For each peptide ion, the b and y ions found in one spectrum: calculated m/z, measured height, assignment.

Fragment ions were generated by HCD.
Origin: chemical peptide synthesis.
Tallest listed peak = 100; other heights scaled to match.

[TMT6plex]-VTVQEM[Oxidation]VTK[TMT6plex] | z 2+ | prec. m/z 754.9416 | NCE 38
329.239 100 b1
376.276 61 y1
430.286 73 b2
477.323 57 y2
529.355 55 b3
576.392 33 y3
657.413 44 b4
786.456 52 b5
852.470 10 y5
933.491 7 b6
980.528 6 y6
1180.645 7 y8

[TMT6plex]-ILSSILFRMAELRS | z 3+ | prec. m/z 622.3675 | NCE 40
106.050 10 y1
262.151 12 y2
343.254 46 b1
375.235 100 y3
456.338 17 b2
543.370 34 b3
575.315 24 y5
580.374 15 b8++
630.402 76 b4
681.412 27 b10++
705.382 14 y12++
706.355 46 y6
743.486 66 b5
745.934 93 b11++
761.924 29 y13++

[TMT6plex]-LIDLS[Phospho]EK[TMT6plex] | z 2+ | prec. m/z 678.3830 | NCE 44
343.254 99 b1
376.276 77 y1
456.338 26 b2
505.318 20 y2
571.365 100 b3
684.449 9 b4

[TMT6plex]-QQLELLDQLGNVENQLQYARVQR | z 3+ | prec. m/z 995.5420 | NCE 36
175.119 41 y1
303.178 8 y2
315.196 1 y5++
358.229 41 b1
396.727 3 y6++
402.246 11 y3
460.757 4 y7++
486.287 38 b2
517.299 5 y8++
558.347 2 y4
581.328 5 y9++
599.371 24 b3
629.384 3 y5
638.349 31 y10++
702.871 4 y11++
728.414 67 b4
752.405 8 y12++
792.448 5 y6
809.426 5 y13++
837.937 11 y14++
841.498 57 b5
894.479 9 y15++
920.506 5 y7
954.582 34 b6
958.508 100 y16++
1016.022 10 y17++
1033.590 4 y8
1069.609 77 b7
1072.564 12 y18++
1129.106 19 y19++
1161.649 2 y9
1193.627 15 y20++
1197.668 27 b8
1250.169 16 y21++
1275.692 7 y10
1292.190 4 b20++
1310.752 10 b9
1314.199 15 y22++
1367.773 7 b10
1404.734 3 y11
1405.754 18 b22++
1481.816 5 b11
1674.867 2 y14
1709.927 3 b13

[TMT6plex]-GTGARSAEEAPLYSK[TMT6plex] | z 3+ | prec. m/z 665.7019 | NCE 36
287.192 6 b1
313.689 2 y3++
336.703 22 b5++
376.276 32 y1
380.219 6 b6++
388.239 5 b2
415.738 5 b7++
418.758 30 y5++
445.261 3 b3
454.276 4 y6++
463.308 71 y2
480.259 49 b8++
516.298 9 b4
544.780 100 b9++
580.299 66 b10++
626.371 88 y3
628.825 40 b11++
672.399 3 b5
685.367 42 b12++
739.455 25 y4
766.899 16 b13++
804.433 4 y13++
810.415 6 b14++
836.508 65 y5
854.957 3 y14++
907.545 20 y6
959.511 2 b8
1036.588 6 y7
1088.553 11 b9
1159.590 10 b10
1323.699 1 y10
1369.727 1 b12

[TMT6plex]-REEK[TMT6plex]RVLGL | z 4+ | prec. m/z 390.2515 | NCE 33
132.102 100 y1
189.123 83 y2
193.639 37 b1++
258.161 20 b2++
302.207 7 y3
322.682 33 b3++
334.543 23 b4+++
386.577 47 b5+++
401.276 20 y4
419.599 13 b6+++
457.294 20 b7+++
457.821 37 y6++
476.301 33 b8+++
501.311 10 b4++
515.314 10 b2
522.342 30 y7++
557.377 7 y5
586.864 23 y8++

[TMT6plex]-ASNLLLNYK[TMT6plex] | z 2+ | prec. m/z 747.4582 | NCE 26
301.207 59 b1
376.276 62 y1
388.239 27 b2
502.282 46 b3
539.339 50 y2
615.366 80 b4
653.382 95 y3
728.450 100 b5
766.466 97 y4
841.534 70 b6
879.550 69 y5
955.577 43 b7
992.634 23 y6
1106.677 21 y7
1118.641 27 b8
1193.709 43 y8

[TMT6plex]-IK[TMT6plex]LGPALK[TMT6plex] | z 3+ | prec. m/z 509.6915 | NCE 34
329.228 11 y4++
343.254 18 b1
350.760 42 b2++
376.276 28 y1
407.302 49 b3++
435.812 100 b4++
484.339 5 b5++
489.360 23 y2
519.857 36 b6++
560.397 14 y3
576.399 20 b7++
592.910 53 y7++
657.450 47 y4
714.471 40 y5
813.596 5 b3
827.555 11 y6
870.618 6 b4
1038.708 1 b6

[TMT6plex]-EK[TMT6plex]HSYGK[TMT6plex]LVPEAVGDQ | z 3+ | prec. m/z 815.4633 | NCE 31
147.076 29 y1
262.103 14 y2
319.125 8 y3
358.739 3 b2++
359.213 3 b1
418.193 8 y4
427.268 10 b3++
470.784 8 b4++
489.230 5 y5
552.316 5 b5++
580.827 1 b6++
715.326 29 y7
716.471 3 b2
759.456 20 b7++
814.394 2 y8
815.998 47 b8++
853.530 3 b3
865.532 100 b9++
978.580 18 b11++
1014.098 23 b12++
1063.632 11 b13++
1092.143 5 b14++
1103.625 1 b5
1149.657 12 b15++
1341.758 1 y11

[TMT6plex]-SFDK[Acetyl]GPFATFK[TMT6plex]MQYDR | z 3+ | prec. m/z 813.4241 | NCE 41
175.119 100 y1
290.146 6 y2
317.202 44 b1
375.205 5 b4++
403.716 13 b5++
452.242 5 b6++
453.209 9 y3
464.271 17 b2
561.295 4 b8++
579.298 98 b3
581.268 10 y4
608.821 7 y7++
659.345 3 y8++
712.308 16 y5
749.403 36 b4
806.425 81 b5
816.924 8 y11++
845.435 11 y12++
863.982 4 b11++
930.487 10 y13++
1050.546 9 b7
1069.566 6 y6
1121.583 6 b8
1132.577 5 b15++
1216.635 5 y7
1317.682 9 y8
1388.719 8 y9
1689.862 5 y12

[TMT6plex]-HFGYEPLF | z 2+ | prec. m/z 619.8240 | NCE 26
166.086 6 y1
279.170 6 y2
367.229 5 b1
367.695 7 b4++
376.223 38 y3
432.216 20 b5++
480.742 100 b6++
514.298 6 b2
537.284 16 b7++
571.319 9 b3
734.382 15 b4
863.425 99 b5
1073.562 7 b7